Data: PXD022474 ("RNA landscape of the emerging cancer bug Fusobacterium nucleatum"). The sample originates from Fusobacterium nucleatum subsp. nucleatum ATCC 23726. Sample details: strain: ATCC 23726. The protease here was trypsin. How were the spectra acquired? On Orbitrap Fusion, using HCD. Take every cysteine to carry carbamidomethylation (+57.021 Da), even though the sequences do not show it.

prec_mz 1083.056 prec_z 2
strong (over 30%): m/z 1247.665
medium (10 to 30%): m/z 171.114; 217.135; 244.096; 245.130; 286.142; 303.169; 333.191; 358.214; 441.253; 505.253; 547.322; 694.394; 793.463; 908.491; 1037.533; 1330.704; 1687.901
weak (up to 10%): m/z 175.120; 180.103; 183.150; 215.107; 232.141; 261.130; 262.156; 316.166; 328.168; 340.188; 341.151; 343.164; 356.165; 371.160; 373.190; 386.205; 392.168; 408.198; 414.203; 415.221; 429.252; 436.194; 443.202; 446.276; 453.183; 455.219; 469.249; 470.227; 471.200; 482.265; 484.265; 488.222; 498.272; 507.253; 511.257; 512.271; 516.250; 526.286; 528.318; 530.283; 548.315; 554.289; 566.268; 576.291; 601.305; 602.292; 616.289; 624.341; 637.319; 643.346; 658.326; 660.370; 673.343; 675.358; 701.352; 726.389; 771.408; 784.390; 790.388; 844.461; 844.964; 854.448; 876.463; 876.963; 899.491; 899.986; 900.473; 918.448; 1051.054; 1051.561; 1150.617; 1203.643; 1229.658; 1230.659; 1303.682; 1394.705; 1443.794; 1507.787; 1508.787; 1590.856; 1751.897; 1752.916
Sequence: AVDQPFLM(ox)PIEDVFTITGR (0.99)
Modified residues: oxidation on M8 | Theoretical neutral mass: 2164.0874 Da | Share of listed intensity explained: 76% | Bonds covered: 17 of 18 | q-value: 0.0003 | From protein: Elongation factor Tu (tuf, Q8R603) | Residues: 206-224 | Precursor neutral mass: 2164.097 Da | Order taken from the database: A1-V2
Annotated peaks: 1247.67 is y11, 358.21 is int PFL, 793.46 is y7, 245.13 is int PF, 505.25 is int PFLM(ox), 1330.70 is y12-64, 171.11 is b2, 244.10 is int DQ, 217.14 is int PF-28, 333.19 is y3, 908.49 is y8, 286.14 is b3, 694.39 is y6, 547.32 is y5, 1037.53 is y9, 1443.79 is y13-64, 1394.71 is y12, 446.28 is y4, 414.20 is b4, 455.22 is int PIED, 232.14 is y2, 429.25 is y4-17, 316.17 is y3-17, 1051.56 is p-64(2+) iso1, 844.96 is y15-64(2+) iso1, 844.46 is y15-64(2+), 876.96 is y15(2+) iso1, 175.12 is y1, 554.29 is int PIEDV, 1150.62 is y10, 1590.86 is y14-64, 343.16 is int VDQ, 854.45 is b8-64, 876.46 is y15(2+), 624.34 is y11(2+), 1230.66 is y11-17, 1051.05 is p-64(2+), 511.26 is b5, 1229.66 is y11-18, 771.41 is b7, 261.13 is int LM(ox), 658.33 is b6, 341.15 is int DQP, 340.19 is int PIE, 701.35 is int PIEDVF, 1508.79 is y13 iso1, 1507.79 is y13, 408.20 is int FLM(ox), 1751.90 is y15, 918.45 is b8, 386.21 is a4, 373.19 is int QPF